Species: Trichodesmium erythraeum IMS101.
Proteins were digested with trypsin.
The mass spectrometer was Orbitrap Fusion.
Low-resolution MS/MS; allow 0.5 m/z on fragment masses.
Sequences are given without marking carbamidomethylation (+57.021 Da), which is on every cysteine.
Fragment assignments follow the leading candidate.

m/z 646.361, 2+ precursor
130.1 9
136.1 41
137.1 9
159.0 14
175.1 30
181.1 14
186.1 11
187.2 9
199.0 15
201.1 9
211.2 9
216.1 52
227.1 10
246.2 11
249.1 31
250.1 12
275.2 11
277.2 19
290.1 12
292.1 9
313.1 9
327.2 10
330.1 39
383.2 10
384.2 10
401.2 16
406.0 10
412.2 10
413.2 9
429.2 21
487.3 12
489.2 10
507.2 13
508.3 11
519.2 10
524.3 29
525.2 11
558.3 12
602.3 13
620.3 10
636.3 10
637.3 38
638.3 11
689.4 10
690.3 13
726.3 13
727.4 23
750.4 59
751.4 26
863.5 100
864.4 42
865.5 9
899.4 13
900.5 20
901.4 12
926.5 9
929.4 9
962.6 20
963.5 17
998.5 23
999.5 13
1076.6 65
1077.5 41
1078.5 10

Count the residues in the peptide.
10 residues long.

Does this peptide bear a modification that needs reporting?
No.

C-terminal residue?
Arginine, i.e. R.

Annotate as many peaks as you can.
immonium Y = 136.1; immonium W = 159.0; y1 = 175.1; b2-NH3 = 199.0; b2 = 216.1; b3-NH3 = 313.1; b3 = 330.1; a4 = 401.2; b4-NH3 = 412.2; b4 = 429.2; y3-NH3 = 507.2; y3 = 524.3; y4-NH3 = 620.3; y5 = 750.4; y6 = 863.5; y6 M+1 = 864.4; y7 = 962.6; y8 = 1076.6; y8 M+1 = 1077.5

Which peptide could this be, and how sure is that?
SQNVIILWYR (confidence 0.99)